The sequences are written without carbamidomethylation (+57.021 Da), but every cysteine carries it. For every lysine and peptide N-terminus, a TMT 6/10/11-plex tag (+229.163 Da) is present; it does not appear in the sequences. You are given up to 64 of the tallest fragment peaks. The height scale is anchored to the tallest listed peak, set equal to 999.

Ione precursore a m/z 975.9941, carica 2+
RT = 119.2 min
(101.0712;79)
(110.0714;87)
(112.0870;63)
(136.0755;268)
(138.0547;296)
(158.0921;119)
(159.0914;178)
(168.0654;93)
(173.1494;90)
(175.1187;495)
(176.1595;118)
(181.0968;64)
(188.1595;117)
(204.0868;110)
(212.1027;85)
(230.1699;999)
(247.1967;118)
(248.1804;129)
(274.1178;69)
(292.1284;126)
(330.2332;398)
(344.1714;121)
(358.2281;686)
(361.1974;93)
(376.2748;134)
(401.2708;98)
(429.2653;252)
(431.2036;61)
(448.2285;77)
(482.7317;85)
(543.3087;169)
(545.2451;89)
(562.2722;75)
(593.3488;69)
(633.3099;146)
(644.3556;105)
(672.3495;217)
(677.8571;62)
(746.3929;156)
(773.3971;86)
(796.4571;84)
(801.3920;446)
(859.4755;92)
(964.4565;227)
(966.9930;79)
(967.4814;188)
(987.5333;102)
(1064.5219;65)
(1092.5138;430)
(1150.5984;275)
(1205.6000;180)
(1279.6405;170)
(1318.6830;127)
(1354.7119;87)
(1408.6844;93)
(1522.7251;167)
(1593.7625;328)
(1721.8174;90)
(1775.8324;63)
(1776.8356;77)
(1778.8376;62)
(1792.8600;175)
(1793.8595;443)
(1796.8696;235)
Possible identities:
#1 QANEEYQILANSWR	99%
Mods: only the fixed ones
Formula: C83[13C]4H132N23[15N]O27
Calculated mass: 1949.9798 Da
Precursor mass error: -3.2 ppm
Matched intensity: 73%
Bonds covered: 13 of 13
Source protein: Dolichyl-diphosphooligosaccharide--protein glycosyltransferase subunit TUSC3 (Tusc3, Q8BTV1)
Organism: Mus musculus
Precursor neutral mass: 1949.974 Da
Order taken from the database: none
Explained peaks:
* 101.0712 = Imm-Q
* 112.0870 = Imm-R-NH3
* 136.0755 = Imm-Y
* 158.0921 = y(1)-NH3
* 159.0914 = Imm-W
* 175.1187 = y(1)
* 230.1699 = intact tag
* 274.1178 = internal SW
* 292.1284 = internal YQ
* 330.2332 = a(1)
* 344.1714 = y(2)-NH3
* 358.2281 = b(1)
* 361.1974 = y(2)
* 401.2708 = a(2)
* 429.2653 = b(2)
* 431.2036 = y(3)-NH3
* 448.2285 = y(3)
* 543.3087 = b(3)
* 545.2451 = y(4)-NH3
* 562.2722 = y(4)
* 633.3099 = y(5)
* 644.3556 = a(4)
* 672.3495 = b(4)
* 746.3929 = y(6)
* 773.3971 = a(5)
* 801.3920 = b(5)
* 859.4755 = y(7)
* 964.4565 = b(6)
* 966.9930 = parent-H2O²⁺
* 967.4814 = parent-NH3²⁺
* 987.5333 = y(8)
* 1064.5219 = a(7)
* 1092.5138 = b(7)
* 1150.5984 = y(9)
* 1205.6000 = b(8)
* 1279.6405 = y(10)
* 1318.6830 = b(9)
* 1408.6844 = y(11)
* 1522.7251 = y(12)
* 1593.7625 = y(13)

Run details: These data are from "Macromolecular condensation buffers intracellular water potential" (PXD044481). The analysed material came from Mus musculus. Conditions of this sample: material: primary lung fibroblasts; tmt channels: control, hypoosmotic, hyperosmotic, low temperature, high temperature (duplicates) mixed in one run. Proteolysis was carried out with trypsin. These are HCD spectra acquired on Q Exactive.